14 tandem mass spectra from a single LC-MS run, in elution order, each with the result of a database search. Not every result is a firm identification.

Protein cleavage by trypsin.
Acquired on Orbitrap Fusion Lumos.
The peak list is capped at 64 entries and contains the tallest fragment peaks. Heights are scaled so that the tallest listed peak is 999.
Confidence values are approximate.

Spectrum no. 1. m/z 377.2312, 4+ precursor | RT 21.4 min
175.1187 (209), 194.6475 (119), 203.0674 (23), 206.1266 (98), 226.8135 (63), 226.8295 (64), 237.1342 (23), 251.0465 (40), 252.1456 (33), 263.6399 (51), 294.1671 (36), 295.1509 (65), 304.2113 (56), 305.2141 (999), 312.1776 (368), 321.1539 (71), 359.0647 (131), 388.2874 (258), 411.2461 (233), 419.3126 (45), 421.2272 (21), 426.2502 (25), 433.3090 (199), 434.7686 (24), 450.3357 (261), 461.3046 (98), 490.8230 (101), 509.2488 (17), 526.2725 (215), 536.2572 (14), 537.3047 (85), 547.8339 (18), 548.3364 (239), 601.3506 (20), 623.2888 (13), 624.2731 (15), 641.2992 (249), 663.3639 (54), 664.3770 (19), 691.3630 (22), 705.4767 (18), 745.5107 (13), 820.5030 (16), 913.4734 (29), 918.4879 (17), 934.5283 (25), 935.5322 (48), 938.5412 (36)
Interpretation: (tmtpro)-KK(tmtpro)DDVHR (85%); K(tmtpro)K(tmtpro)DDVHR (15%)
Too few site-determining ions to place the modification firmly.
Measured neutral mass: 1504.896 Da
Assignments, assuming the first:
m/z 175.1187: y1 +R
m/z 312.1776: y2 +H
m/z 411.2461: y3 +V
m/z 206.1266: y3²⁺
m/z 526.2725: y4 +D
m/z 263.6399: y4²⁺
m/z 641.2992: y5 +D
m/z 321.1539: y5²⁺
m/z 537.3047: y6²⁺ +K(tmtpro)
m/z 433.3090: b1 +(tmtpro)-K
m/z 490.8230: b3²⁺ +K(tmtpro)D
m/z 548.3364: b4²⁺ +D
m/z 294.1671: y2-H2O
m/z 295.1509: y2-NH3
m/z 509.2488: y4-NH3
m/z 623.2888: y5-H2O
m/z 624.2731: y5-NH3
m/z 237.1342: VH internal
m/z 663.3639: K(tmtpro)DD internal
m/z 305.2141: tag ion

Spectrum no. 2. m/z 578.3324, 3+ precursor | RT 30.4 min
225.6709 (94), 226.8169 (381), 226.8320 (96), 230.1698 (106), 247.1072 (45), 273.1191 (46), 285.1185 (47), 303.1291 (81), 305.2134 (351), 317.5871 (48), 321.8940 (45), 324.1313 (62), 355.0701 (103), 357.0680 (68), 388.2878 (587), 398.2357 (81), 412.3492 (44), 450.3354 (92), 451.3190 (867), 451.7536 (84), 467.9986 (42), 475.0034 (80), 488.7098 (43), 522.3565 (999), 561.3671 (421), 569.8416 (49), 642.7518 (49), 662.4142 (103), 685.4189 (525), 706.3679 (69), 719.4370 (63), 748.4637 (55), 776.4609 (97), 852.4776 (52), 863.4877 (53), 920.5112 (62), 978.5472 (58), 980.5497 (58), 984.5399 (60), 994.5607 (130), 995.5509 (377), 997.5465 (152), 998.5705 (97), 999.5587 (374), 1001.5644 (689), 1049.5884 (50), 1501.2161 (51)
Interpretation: K(tmtpro)QTGGSGQYAK(tmtpro) (98%)
Measured neutral mass: 1731.975 Da
Assignments:
m/z 451.3190: y1 +K(tmtpro)
m/z 522.3565: y2 +A
m/z 685.4189: y3 +Y
m/z 561.3671: b2 +K(tmtpro)Q
m/z 662.4142: b3 +T
m/z 719.4370: b4 +G
m/z 776.4609: b5 +G
m/z 863.4877: b6 +S
m/z 920.5112: b7 +G
m/z 451.7536: b7-H2O²⁺
m/z 748.4637: a5
m/z 273.1191: SGQ internal
m/z 303.1291: TGGS internal
m/z 305.2134: tag ion

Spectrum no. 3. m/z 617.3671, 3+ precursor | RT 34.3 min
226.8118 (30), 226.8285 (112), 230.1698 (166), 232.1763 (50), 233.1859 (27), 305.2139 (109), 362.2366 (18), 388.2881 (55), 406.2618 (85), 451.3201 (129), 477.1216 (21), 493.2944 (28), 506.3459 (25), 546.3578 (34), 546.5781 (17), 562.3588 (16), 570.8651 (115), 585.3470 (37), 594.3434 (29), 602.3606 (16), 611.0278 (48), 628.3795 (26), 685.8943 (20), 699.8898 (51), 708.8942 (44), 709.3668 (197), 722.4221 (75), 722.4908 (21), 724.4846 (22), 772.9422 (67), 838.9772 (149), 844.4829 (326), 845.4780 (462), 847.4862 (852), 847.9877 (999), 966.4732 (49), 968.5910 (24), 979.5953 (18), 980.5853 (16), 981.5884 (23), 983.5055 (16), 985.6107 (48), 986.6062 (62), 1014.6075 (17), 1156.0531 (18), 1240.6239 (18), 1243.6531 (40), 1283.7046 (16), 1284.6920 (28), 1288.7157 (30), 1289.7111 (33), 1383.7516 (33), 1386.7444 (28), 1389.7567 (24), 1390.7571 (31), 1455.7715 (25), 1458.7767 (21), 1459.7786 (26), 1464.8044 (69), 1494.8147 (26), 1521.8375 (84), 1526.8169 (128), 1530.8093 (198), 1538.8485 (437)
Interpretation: (tmtpro)-TSTDEQK(tmtpro)K(tmtpro) as its M+1 isotope (90%)
Measured neutral mass: 1849.079 Da (M+1 peak)
Assignments:
m/z 451.3201: y1 +K(tmtpro)
m/z 506.3459: y3²⁺ +QK(tmtpro)
m/z 570.8651: y4²⁺ +E
m/z 628.3795: y5²⁺ +D
m/z 722.4221: y7²⁺ +ST
m/z 406.2618: b1 +(tmtpro)-T
m/z 493.2944: b2 +S
m/z 594.3434: b3 +T
m/z 709.3668: b4 +D
m/z 966.4732: b6 +EQ
m/z 699.8898: b7²⁺ +K(tmtpro)
m/z 611.0278: prec-H2O³⁺
m/z 305.2139: tag ion

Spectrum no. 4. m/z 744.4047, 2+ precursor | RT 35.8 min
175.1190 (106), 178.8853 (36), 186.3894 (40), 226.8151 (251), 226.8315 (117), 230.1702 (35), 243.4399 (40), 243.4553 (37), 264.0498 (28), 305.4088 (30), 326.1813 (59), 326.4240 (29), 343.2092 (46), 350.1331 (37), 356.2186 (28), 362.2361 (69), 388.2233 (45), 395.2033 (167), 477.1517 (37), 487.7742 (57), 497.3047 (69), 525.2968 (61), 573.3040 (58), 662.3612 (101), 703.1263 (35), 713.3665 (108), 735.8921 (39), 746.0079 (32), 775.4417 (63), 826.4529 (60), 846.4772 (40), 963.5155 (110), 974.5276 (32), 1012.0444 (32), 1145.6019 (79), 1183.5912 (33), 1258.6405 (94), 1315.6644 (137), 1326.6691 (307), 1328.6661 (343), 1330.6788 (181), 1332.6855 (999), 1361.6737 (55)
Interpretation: (tmtpro)-GYHLAQGNAPR (70%); (tmtpro)-GYHLAQGNPAR (20%)
The evidence is split between these peptides.
Measured neutral mass: 1486.795 Da
Assignments, assuming the first:
m/z 175.1190: y1 +R
m/z 343.2092: y3 +AP
m/z 713.3665: y7
m/z 826.4529: y8 +L
m/z 963.5155: y9 +H
m/z 362.2361: b1 +(tmtpro)-G
m/z 525.2968: b2 +Y
m/z 662.3612: b3 +H
m/z 775.4417: b4 +L
m/z 846.4772: b5 +A
m/z 974.5276: b6 +Q
m/z 487.7742: b6²⁺
m/z 1145.6019: b8 +GN
m/z 573.3040: b8²⁺
m/z 326.1813: y3-NH3
m/z 497.3047: a2
m/z 735.8921: prec-NH3²⁺

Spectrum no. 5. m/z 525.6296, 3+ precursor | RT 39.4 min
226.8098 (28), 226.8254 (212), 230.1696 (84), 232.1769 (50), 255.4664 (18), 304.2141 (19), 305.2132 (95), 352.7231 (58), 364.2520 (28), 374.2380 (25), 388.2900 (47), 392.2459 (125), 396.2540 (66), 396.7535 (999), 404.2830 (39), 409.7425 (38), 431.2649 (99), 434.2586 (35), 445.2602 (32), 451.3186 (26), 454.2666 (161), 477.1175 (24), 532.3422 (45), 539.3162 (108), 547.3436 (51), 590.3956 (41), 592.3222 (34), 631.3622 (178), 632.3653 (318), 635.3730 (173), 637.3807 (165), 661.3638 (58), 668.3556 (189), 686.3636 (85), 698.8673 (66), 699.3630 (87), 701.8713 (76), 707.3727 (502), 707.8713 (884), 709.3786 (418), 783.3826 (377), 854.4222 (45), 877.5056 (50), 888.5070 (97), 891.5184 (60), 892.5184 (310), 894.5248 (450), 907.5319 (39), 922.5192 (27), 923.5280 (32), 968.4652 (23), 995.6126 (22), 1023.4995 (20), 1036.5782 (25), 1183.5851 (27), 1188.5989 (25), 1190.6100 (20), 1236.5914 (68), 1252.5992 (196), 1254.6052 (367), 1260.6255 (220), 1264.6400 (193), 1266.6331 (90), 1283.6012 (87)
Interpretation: (tmtpro)-SFEN(deam)ANK(tmtpro)R (99%)
Measured neutral mass: 1573.867 Da
Assignments:
m/z 304.2141: y2²⁺ +K(tmtpro)R
m/z 396.7535: y4²⁺ +AN
m/z 907.5319: y5 +N(deam)
m/z 454.2666: y5²⁺
m/z 1036.5782: y6 +E
m/z 592.3222: y7²⁺ +F
m/z 392.2459: b1 +(tmtpro)-S
m/z 539.3162: b2 +F
m/z 668.3556: b3 +E
m/z 783.3826: b4 +N(deam)
m/z 854.4222: b5 +A
m/z 968.4652: b6 +N
m/z 590.3956: y2-NH3
m/z 352.7231: y3-NH3²⁺
m/z 364.2520: a1
m/z 305.2132: tag ion

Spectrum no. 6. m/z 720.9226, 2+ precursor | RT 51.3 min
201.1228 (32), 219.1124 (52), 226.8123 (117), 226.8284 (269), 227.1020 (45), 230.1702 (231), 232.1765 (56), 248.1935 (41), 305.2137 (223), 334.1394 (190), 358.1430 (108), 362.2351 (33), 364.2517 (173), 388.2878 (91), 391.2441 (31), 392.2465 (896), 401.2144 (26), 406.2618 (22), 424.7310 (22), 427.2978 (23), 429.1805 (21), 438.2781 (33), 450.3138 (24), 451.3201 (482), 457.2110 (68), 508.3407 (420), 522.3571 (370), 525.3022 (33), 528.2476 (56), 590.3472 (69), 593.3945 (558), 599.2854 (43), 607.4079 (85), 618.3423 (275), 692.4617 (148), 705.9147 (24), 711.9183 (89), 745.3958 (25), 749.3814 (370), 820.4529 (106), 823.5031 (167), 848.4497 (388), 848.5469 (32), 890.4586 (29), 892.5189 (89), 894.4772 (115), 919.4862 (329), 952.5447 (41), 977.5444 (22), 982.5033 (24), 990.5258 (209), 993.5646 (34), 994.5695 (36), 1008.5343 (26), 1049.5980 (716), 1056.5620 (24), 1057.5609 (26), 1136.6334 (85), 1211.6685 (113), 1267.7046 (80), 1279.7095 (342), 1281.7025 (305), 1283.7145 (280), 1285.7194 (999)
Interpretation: (tmtpro)-SPEMVAAK(tmtpro) (99%)
Measured neutral mass: 1439.831 Da
Assignments:
m/z 451.3201: y1 +K(tmtpro)
m/z 522.3571: y2 +A
m/z 593.3945: y3 +A
m/z 692.4617: y4 +V
m/z 823.5031: y5 +M
m/z 952.5447: y6 +E
m/z 1049.5980: y7 +P
m/z 525.3022: y7²⁺
m/z 392.2465: b1 +(tmtpro)-S
m/z 618.3423: b3 +PE
m/z 749.3814: b4 +M
m/z 848.4497: b5 +V
m/z 919.4862: b6 +A
m/z 990.5258: b7 +A
m/z 364.2517: a1
m/z 590.3472: a3
m/z 820.4529: a5
m/z 711.9183: prec-H2O²⁺
m/z 227.1020: PE internal
m/z 358.1430: PEM internal
m/z 457.2110: PEMV internal
m/z 528.2476: PEMVA internal
m/z 599.2854: PEMVAA internal
m/z 305.2137: tag ion

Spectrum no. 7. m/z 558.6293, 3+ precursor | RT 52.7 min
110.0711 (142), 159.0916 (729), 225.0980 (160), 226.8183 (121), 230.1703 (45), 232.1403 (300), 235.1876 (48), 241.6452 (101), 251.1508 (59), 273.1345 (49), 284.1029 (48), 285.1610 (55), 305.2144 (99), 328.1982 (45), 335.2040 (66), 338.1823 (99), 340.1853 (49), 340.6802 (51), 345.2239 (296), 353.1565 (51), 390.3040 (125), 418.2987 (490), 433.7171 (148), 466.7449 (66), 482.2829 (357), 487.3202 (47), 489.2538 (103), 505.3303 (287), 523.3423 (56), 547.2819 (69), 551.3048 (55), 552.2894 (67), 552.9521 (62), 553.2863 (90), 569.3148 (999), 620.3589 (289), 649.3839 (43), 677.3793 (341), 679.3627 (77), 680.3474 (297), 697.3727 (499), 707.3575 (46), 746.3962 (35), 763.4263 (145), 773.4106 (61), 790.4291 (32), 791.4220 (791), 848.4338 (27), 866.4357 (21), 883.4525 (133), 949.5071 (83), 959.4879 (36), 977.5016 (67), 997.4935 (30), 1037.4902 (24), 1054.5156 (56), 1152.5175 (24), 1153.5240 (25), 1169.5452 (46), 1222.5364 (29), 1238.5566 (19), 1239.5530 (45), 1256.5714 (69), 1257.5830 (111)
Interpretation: (tmtpro)-ISN(deam)GNWQSHIGR (99%)
Measured neutral mass: 1672.866 Da
Assignments:
m/z 232.1403: y2 +GR
m/z 345.2239: y3 +I
m/z 482.2829: y4 +H
m/z 241.6452: y4²⁺
m/z 569.3148: y5 +S
m/z 285.1610: y5²⁺
m/z 697.3727: y6 +Q
m/z 883.4525: y7 +W
m/z 997.4935: y8 +N
m/z 1054.5156: y9 +G
m/z 1169.5452: y10 +N(deam)
m/z 1256.5714: y11 +S
m/z 418.2987: b1 +(tmtpro)-I
m/z 505.3303: b2 +S
m/z 620.3589: b3 +N(deam)
m/z 677.3793: b4 +G
m/z 791.4220: b5 +N
m/z 977.5016: b6 +W
m/z 328.1982: y3-NH3
m/z 551.3048: y5-H2O
m/z 552.2894: y5-NH3
m/z 679.3627: y6-H2O
m/z 680.3474: y6-NH3
m/z 340.1853: y6-H2O²⁺
m/z 340.6802: y6-NH3²⁺
m/z 433.7171: y7-NH3²⁺
m/z 1037.4902: y9-NH3
m/z 1152.5175: y10-NH3
m/z 1238.5566: y11-H2O
m/z 1239.5530: y11-NH3
m/z 487.3202: b2-H2O
m/z 773.4106: b5-H2O
m/z 959.4879: b6-H2O
m/z 390.3040: a1
m/z 649.3839: a4
m/z 763.4263: a5
m/z 949.5071: a6
m/z 552.9521: prec-NH3³⁺
m/z 225.0980: SH internal
m/z 251.1508: HI internal
m/z 338.1823: SHI internal
m/z 353.1565: QSH internal
m/z 110.0711: immonium H
m/z 159.0916: immonium W
m/z 305.2144: tag ion
m/z 553.2863: prec-NH3³⁺ M+1
m/z 1153.5240: y10-NH3 M+1

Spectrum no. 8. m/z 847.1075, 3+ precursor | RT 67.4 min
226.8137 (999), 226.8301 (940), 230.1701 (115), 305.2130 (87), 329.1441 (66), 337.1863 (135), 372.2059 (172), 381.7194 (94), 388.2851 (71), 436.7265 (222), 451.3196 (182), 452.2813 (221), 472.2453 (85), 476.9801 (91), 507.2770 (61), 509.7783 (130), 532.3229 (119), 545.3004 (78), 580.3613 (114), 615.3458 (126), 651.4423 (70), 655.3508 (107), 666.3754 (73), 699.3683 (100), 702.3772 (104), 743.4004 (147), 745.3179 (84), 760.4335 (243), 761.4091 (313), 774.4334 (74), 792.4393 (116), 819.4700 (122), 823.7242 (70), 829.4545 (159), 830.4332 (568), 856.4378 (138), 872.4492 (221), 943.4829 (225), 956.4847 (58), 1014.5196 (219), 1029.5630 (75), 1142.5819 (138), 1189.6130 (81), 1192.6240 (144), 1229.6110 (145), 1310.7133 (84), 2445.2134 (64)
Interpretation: (tmtpro)-FYQEAAQSPVGTVEM(ox)EK(tmtpro) as its M+1 isotope (99%)
Measured neutral mass: 2538.301 Da (M+1 peak)
Assignments:
m/z 451.3196: y1 +K(tmtpro)
m/z 580.3613: y2 +E
m/z 856.4378: y4 +EM(ox)
m/z 655.3508: y9²⁺
m/z 452.2813: b1 +(tmtpro)-F
m/z 615.3458: b2 +Y
m/z 743.4004: b3 +Q
m/z 872.4492: b4 +E
m/z 943.4829: b5 +A
m/z 1014.5196: b6 +A
m/z 1142.5819: b7 +Q
m/z 1229.6110: b8 +S
m/z 792.4393: y4-CH4SO
m/z 329.1441: QEA internal
m/z 305.2130: tag ion

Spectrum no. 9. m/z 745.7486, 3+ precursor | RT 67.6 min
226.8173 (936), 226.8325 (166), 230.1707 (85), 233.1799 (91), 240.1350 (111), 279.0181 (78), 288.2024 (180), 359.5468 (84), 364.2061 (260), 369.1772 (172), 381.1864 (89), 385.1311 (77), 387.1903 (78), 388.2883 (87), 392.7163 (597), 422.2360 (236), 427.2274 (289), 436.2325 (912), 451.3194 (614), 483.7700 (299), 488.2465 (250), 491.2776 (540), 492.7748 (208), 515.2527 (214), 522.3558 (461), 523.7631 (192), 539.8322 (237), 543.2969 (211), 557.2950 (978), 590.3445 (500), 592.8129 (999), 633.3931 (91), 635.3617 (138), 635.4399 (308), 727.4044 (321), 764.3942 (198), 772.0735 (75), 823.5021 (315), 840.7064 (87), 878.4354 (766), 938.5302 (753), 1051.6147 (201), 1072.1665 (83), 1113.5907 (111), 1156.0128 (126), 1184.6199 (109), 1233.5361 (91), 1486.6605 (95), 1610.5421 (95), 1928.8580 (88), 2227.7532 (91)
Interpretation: (tmtpro)-ADVHGSLEAIN(deam)GMLAK(tmtpro) (90%)
Measured neutral mass: 2234.224 Da
Assignments:
m/z 451.3194: y1 +K(tmtpro)
m/z 522.3558: y2 +A
m/z 635.4399: y3 +L
m/z 823.5021: y5 +GM
m/z 938.5302: y6 +N(deam)
m/z 1051.6147: y7 +I
m/z 491.2776: b2 +(tmtpro)-AD
m/z 590.3445: b3 +V
m/z 727.4044: b4 +H
m/z 364.2061: b4²⁺
m/z 392.7163: b5²⁺ +G
m/z 436.2325: b6²⁺ +S
m/z 492.7748: b7²⁺ +L
m/z 1113.5907: b8 +E
m/z 557.2950: b8²⁺
m/z 1184.6199: b9 +A
m/z 592.8129: b9²⁺
m/z 427.2274: b6-H2O²⁺
m/z 483.7700: b7-H2O²⁺
m/z 381.1864: VHGS internal

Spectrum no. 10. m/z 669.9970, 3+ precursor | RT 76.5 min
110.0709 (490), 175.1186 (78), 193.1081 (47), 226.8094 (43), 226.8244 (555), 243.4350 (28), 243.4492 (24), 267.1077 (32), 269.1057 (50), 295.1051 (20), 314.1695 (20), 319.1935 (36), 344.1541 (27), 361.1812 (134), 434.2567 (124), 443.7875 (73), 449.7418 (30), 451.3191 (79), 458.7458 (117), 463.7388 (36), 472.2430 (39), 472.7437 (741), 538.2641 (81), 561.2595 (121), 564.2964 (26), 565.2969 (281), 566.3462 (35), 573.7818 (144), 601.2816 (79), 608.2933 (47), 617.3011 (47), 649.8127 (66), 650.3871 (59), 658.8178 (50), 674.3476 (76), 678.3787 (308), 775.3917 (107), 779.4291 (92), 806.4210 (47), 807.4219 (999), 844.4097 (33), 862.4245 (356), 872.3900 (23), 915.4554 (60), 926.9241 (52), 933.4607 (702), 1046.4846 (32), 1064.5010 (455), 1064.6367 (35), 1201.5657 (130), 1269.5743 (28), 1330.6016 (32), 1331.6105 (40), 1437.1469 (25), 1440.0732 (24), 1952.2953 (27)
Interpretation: (tmtpro)-EMLEHMASTLAQ(deam)GER (98%)
Measured neutral mass: 2006.969 Da
Assignments:
m/z 175.1186: y1 +R
m/z 361.1812: y3 +GE
m/z 561.2595: y5 +AQ(deam)
m/z 674.3476: y6 +L
m/z 775.3917: y7 +T
m/z 862.4245: y8 +S
m/z 933.4607: y9 +A
m/z 1064.5010: y10 +M
m/z 1201.5657: y11 +H
m/z 601.2816: y11²⁺
m/z 1330.6016: y12 +E
m/z 434.2567: b1 +(tmtpro)-E
m/z 565.2969: b2 +M
m/z 678.3787: b3 +L
m/z 807.4219: b4 +E
m/z 472.7437: b5²⁺ +H
m/z 538.2641: b6²⁺ +M
m/z 573.7818: b7²⁺ +A
m/z 617.3011: b8²⁺ +S
m/z 344.1541: y3-NH3
m/z 844.4097: y8-H2O
m/z 915.4554: y9-H2O
m/z 1046.4846: y10-H2O
m/z 463.7388: b5-H2O²⁺
m/z 608.2933: b8-H2O²⁺
m/z 658.8178: b9-H2O²⁺
m/z 650.3871: a3
m/z 779.4291: a4
m/z 267.1077: EH internal
m/z 269.1057: HM internal
m/z 314.1695: LAQ(deam) internal
m/z 110.0709: immonium H
m/z 1331.6105: y12 M+1

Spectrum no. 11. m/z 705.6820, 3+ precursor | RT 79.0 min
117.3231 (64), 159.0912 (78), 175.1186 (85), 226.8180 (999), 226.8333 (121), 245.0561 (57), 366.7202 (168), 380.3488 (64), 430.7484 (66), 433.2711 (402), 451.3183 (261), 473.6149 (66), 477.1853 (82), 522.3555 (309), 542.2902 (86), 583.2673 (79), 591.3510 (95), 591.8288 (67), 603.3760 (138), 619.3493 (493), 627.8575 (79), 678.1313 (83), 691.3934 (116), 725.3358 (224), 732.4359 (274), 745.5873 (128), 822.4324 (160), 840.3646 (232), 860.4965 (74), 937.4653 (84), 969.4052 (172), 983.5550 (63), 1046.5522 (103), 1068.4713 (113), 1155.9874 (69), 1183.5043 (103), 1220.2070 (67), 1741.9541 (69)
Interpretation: (tmtpro)-QWLQADVEDAAMNYR as its M+1 isotope (99%)
Measured neutral mass: 2114.024 Da (M+1 peak)
Assignments:
m/z 175.1186: y1 +R
m/z 583.2673: y4 +MNY
m/z 725.3358: y6 +AA
m/z 840.3646: y7 +D
m/z 969.4052: y8 +E
m/z 1068.4713: y9 +V
m/z 1183.5043: y10 +D
m/z 433.2711: b1 +(tmtpro)-Q
m/z 619.3493: b2 +W
m/z 732.4359: b3 +L
m/z 860.4965: b4 +Q
m/z 1046.5522: b6 +AD
m/z 591.3510: a2
m/z 159.0912: immonium W

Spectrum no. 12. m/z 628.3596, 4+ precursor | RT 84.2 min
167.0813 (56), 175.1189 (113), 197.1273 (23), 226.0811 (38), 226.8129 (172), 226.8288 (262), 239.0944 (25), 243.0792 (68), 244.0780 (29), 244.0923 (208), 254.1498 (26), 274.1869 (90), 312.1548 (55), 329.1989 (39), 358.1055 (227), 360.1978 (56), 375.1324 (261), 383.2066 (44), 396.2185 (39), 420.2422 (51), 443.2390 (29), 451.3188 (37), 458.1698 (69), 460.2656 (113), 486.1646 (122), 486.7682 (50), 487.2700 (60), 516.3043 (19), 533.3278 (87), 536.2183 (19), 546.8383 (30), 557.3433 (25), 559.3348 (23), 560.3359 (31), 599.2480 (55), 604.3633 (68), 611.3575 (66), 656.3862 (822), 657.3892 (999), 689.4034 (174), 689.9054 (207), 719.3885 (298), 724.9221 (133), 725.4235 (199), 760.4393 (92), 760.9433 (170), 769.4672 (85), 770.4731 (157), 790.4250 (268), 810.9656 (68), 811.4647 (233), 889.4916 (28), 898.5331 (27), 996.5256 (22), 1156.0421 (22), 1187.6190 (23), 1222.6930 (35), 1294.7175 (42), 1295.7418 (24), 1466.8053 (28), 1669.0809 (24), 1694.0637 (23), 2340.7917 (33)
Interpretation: (tmtpro)-DIADAVTAAGVEVAK(tmtpro)SEVR as its M+1 isotope (99%)
Measured neutral mass: 2509.409 Da (M+1 peak)
Assignments:
m/z 175.1189: y1 +R
m/z 274.1869: y2 +V
m/z 546.8383: y7²⁺
m/z 611.3575: y8²⁺ +E
m/z 689.4034: y10²⁺ +GV
m/z 724.9221: y11²⁺ +A
m/z 760.4393: y12²⁺ +A
m/z 810.9656: y13²⁺ +T
m/z 420.2422: b1 +(tmtpro)-D
m/z 533.3278: b2 +I
m/z 604.3633: b3 +A
m/z 719.3885: b4 +D
m/z 790.4250: b5 +A
m/z 889.4916: b6 +V
m/z 689.9054: y10²⁺ M+1
m/z 725.4235: y11²⁺ M+1
m/z 760.9433: y12²⁺ M+1
m/z 811.4647: y13²⁺ M+1

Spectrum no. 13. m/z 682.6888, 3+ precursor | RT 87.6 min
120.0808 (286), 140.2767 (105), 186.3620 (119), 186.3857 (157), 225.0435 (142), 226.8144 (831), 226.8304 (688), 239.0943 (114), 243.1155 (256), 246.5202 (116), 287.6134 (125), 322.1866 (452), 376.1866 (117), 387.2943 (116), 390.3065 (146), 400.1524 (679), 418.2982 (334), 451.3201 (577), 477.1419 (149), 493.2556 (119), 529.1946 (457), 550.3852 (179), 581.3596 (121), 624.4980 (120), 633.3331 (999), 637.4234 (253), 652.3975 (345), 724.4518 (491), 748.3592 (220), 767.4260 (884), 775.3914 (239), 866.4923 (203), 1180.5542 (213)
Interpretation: (tmtpro)-IYADVN(deam)GFLDPVDFR (90%)
Measured neutral mass: 2045.045 Da
Assignments:
m/z 322.1866: y2 +FR
m/z 633.3331: y5 +PVD
m/z 748.3592: y6 +D
m/z 1180.5542: y10
m/z 418.2982: b1 +(tmtpro)-I
m/z 581.3596: b2 +Y
m/z 652.3975: b3 +A
m/z 767.4260: b4 +D
m/z 866.4923: b5 +V
m/z 390.3065: a1
m/z 376.1866: FLD internal
m/z 120.0808: immonium F

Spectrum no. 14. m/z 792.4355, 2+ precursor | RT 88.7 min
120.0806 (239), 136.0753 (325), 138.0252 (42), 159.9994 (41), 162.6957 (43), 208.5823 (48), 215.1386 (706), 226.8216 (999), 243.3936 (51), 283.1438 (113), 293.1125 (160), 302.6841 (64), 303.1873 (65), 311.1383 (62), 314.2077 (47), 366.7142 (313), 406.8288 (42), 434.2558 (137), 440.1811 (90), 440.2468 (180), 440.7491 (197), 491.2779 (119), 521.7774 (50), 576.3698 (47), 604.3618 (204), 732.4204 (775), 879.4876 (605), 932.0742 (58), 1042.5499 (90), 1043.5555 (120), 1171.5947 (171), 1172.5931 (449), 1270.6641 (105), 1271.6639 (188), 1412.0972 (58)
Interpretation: (tmtpro)-EGLQFYEVVPV (99%)
Measured neutral mass: 1582.856 Da
Assignments:
m/z 215.1386: y2 +PV
m/z 314.2077: y3 +V
m/z 434.2558: b1 +(tmtpro)-E
m/z 491.2779: b2 +G
m/z 604.3618: b3 +L
m/z 732.4204: b4 +Q
m/z 879.4876: b5 +F
m/z 1042.5499: b6 +Y
m/z 1171.5947: b7 +E
m/z 1270.6641: b8 +V
m/z 576.3698: a3
m/z 283.1438: FY-CO internal
m/z 293.1125: YE internal
m/z 311.1383: FY internal
m/z 440.1811: FYE internal
m/z 120.0806: immonium F
m/z 136.0753: immonium Y